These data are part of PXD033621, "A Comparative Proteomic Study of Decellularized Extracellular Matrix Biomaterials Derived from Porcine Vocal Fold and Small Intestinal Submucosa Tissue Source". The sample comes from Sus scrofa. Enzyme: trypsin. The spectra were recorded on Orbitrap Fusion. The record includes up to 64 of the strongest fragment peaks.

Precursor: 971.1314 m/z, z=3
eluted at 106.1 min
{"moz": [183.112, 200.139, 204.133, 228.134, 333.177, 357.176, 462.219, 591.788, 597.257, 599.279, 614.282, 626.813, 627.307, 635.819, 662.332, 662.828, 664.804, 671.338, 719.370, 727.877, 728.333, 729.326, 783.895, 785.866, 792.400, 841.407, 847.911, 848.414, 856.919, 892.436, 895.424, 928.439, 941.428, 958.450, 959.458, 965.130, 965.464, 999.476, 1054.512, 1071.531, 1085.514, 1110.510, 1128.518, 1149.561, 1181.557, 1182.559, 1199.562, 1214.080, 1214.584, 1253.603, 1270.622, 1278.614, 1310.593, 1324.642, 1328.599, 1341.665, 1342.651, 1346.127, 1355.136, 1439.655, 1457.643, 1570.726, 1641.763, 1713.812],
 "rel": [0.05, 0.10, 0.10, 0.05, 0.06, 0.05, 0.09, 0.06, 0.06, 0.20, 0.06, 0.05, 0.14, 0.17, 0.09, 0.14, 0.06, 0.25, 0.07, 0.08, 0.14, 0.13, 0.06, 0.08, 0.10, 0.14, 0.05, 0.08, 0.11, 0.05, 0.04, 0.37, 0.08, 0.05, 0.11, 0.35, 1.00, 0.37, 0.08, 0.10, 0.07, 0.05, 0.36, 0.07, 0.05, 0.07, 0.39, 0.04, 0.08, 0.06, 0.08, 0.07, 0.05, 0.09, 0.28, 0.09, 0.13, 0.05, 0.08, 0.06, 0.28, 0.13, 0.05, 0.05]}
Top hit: QVEQEKSEIQAALEEAEASLEHEEGK [99%]
Monoisotopic mass: 2910.3731 Da
Precursor error: -0.2 ppm
Intensity explained: 91%
Cleavages seen: 20 of 25
Stretches of unproven order: Q1-V2, S7-E8, Q10-A11, L20-E21, G25-K26
Peak annotations: 200.139 [a2], 204.133 [y2], 228.134 [b2], 333.177 [y3], 357.176 [b3], 462.219 [y4], 591.788 [b10-NH3(2+)], 597.257 [b5-NH3], 599.279 [y5], 614.282 [b5], 626.813 [b11-H2O(2+)], 627.307 [b11-NH3(2+)], 635.819 [b11(2+)], 662.332 [b12-H2O(2+)], 662.828 [b12-NH3(2+)], 664.804 [y12(2+)], 671.338 [b12(2+)], 719.370 [b13-NH3(2+)], 727.877 [b13(2+)], 729.326 [y13(2+)], 783.895 [b14-NH3(2+)], 785.866 [y14(2+)], 792.400 [b14(2+)], 841.407 [y7], 847.911 [b15-H2O(2+)], 848.414 [b15-NH3(2+)], 856.919 [b15(2+)], 892.436 [b16(2+)], 895.424 [y24(3+)], 928.439 [y8], 941.428 [b8-NH3], 958.450 [b8], 965.130 [parent-H2O(3+)], 965.464 [parent-NH3(3+)], 999.476 [y9], 1054.512 [b9-NH3], 1071.531 [b9], 1085.514 [y20(2+)], 1110.510 [y10-H2O], 1128.518 [y10], 1149.561 [y21(2+)], 1182.559 [b10-NH3], 1199.562 [y11], 1214.080 [y22(2+)], 1214.584 [y22(2+) 13C], 1253.603 [b11-NH3], 1270.622 [b11], 1310.593 [y12-H2O], 1324.642 [b12-NH3], 1328.599 [y12], 1341.665 [b12], 1346.127 [b24-NH3(2+)], 1457.643 [y13], 1570.726 [y14], 1641.763 [y15]